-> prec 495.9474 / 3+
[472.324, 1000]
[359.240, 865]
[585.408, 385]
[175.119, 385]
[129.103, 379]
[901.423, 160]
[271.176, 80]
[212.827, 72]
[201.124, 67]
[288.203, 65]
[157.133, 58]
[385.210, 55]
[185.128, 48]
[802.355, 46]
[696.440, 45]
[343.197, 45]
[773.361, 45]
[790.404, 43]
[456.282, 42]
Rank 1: VKDLSDDQLIALR
Conf.: high
Next best: none
Modified residues: none
Elemental formula: C64H112N18O22
Theoretical neutral mass: 1484.8199 Da
Error: +0.3 ppm
Bond coverage: 8 of 12
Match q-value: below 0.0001
Stretches of unproven order: V1-D3, S5-D7
Matched peaks: 157.133 internal IA-CO; 175.119 y1; 185.128 internal IA; 201.124 internal LS; 271.176 y2-NH3; 288.203 y2; 343.197 b3; 359.240 y3; 456.282 b4; 472.324 y4; 585.408 y5; 696.440 y6-NH3; 773.361 b7; 901.423 b8

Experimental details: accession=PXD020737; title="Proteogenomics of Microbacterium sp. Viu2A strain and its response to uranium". Organism(s): Microbacterium sp. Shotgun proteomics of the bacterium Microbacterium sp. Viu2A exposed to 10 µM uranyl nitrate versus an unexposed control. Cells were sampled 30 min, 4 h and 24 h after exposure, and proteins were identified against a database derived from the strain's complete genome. Sample details: strain: Viu2A. enzyme=trypsin. The peptides were measured on Q Exactive HF.